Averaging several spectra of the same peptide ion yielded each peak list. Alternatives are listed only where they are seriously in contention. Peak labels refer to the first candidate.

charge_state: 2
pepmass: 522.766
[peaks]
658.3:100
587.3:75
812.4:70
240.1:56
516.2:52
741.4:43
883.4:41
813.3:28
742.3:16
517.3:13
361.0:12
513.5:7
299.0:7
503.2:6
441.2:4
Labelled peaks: 516.2 [y5] | 587.3 [y6] | 658.3 [y7] | 240.1 [b3] | 742.3 [b9] | 441.2 [b5-NH3] | 517.3 [y5 isotope]
Ranking:
#1 PAAM(ox)AAAAAQR 99%
Calculated mass: 1043.5182 Da | Share of listed intensity explained: 60% | Cleavages seen: 5 of 10

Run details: Derived from Zea mays. The peptide ions were fragmented by HCD. Low-resolution MS/MS; allow 0.5 m/z on fragment masses.